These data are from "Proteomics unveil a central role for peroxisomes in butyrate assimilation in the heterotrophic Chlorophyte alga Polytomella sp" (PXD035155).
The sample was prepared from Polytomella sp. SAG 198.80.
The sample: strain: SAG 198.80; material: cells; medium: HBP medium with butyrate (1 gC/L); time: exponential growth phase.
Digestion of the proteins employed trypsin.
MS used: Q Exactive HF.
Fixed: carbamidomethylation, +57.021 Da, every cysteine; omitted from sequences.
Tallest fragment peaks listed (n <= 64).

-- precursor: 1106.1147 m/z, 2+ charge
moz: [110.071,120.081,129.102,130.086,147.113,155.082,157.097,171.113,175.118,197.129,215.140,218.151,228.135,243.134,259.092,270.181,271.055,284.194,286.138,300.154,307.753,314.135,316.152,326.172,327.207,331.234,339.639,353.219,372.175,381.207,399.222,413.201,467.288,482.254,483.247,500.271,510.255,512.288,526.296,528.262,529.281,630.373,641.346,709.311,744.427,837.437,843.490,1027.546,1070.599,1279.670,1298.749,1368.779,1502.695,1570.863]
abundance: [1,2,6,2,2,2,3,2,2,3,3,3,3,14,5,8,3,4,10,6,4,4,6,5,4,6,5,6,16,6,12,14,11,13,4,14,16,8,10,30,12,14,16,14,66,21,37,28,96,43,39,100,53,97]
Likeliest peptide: GVLEEITTAQVNLVNADLLAK
Estimated probability: 0.99
Error: -0.4 ppm | Share of listed intensity explained: 53% | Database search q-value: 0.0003
Ion assignments:
- y1, 147.113
- y2, 218.151
- y3, 331.234
- y6, 630.373
- y7, 744.427
- y8, 843.490
- y13, 1368.779
- y15, 1570.863
- b2, 157.097
- b3, 270.181
- b4, 399.222
- b5, 528.262
- b6, 641.346
- y1-NH3, 130.086
- b4-H2O, 381.207
- b5-H2O, 510.255
- a2, 129.102
- a5, 500.271
- internal IT-H2O, 197.129
- internal IT, 215.140
- internal QV, 228.135
- internal LE, 243.134
- internal EE, 259.092
- internal ADL, 300.154
- internal LEE, 372.175